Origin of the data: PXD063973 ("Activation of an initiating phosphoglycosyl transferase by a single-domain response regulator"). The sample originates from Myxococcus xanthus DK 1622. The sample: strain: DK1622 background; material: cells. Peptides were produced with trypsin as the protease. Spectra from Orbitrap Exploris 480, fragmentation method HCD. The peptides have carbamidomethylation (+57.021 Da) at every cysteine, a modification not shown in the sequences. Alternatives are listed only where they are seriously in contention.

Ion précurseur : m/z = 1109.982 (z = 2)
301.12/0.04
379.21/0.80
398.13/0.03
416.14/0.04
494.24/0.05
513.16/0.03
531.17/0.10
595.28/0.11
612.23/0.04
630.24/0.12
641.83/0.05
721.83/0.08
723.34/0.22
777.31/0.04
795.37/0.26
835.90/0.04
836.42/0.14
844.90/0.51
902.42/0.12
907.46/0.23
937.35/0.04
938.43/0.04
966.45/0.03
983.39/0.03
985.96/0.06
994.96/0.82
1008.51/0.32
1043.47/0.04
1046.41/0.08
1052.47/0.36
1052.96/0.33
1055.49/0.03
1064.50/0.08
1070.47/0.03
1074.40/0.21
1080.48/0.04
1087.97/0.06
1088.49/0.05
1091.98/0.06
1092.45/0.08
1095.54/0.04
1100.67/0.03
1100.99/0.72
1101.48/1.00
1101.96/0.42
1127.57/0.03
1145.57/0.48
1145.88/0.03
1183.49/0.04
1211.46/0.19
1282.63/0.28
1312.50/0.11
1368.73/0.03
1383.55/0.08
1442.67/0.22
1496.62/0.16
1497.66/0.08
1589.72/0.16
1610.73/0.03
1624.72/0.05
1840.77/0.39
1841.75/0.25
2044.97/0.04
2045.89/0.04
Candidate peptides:
#1 DDGGADVFCHHTAIQTDGFR (0.99)
Modifications: only the fixed ones
Molecular formula: C93H135N29O33S
Monoisotopic mass: 2217.9498 Da
Matched intensity: 82%
Backbone bonds with an ion: 16 of 19
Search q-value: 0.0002
Organism: Myxococcus xanthus
Measured neutral mass: 2217.949 Da
Cleavage: one end was not made by the enzyme
Stretches of unproven order: G4-A5, G18-R20
Peak annotations: 301.12 [internal DGGA], 379.21 [y3], 398.13 [b5-18], 416.14 [b5], 494.24 [y4], 513.16 [b6-18], 531.17 [b6], 595.28 [y5], 612.23 [b7-18], 630.24 [b7], 641.83 [y11^2], 721.83 [y12^2], 723.34 [y6], 777.31 [b8], 795.37 [y13^2], 835.90 [y14-18^2], 836.42 [y7], 844.90 [y14^2], 902.42 [y15^2], 907.46 [y8], 937.35 [b9], 966.45 [y17^2], 985.96 [y18-18^2], 994.96 [y18^2], 1008.51 [y9], 1043.47 [y19-18^2], 1046.41 [a10], 1052.47 [y19^2], 1074.40 [b10], 1100.99 [parent-18^2], 1101.48 [parent-17^2], 1127.57 [y10-18], 1145.57 [y10], 1211.46 [b11], 1282.63 [y11], 1312.50 [b12], 1383.55 [b13], 1442.67 [y12], 1496.62 [b14], 1589.72 [y13], 1840.77 [b17]